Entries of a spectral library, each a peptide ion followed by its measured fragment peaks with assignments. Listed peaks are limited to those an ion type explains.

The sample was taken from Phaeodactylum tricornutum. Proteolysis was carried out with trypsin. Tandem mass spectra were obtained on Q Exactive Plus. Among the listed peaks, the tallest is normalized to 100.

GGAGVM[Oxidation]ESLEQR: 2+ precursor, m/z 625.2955
[87.056,17] "a2+"
[101.071,31] "imm(Q)"
[102.055,28] "imm(E)"
[158.092,18] "a3+"
[175.119,67] "y1+"
[186.087,23] "b3+"
[215.113,17] "a4+"
[228.134,17] "internal-AGV"
[243.108,70] "b4+"
[303.177,51] "y2+"
[422.709,16] "y7-CH4SO++"
[432.220,19] "y3+"
[454.707,7] "y7++"
[545.306,29] "y4+"
[632.336,74] "y5+"
[743.367,8] "y6-H2O+"
[761.377,71] "y6+"
[844.414,100] "y7-CH4SO+"
[908.410,64] "y7+"
[1007.485,20] "y8+"
Reliability: 0.99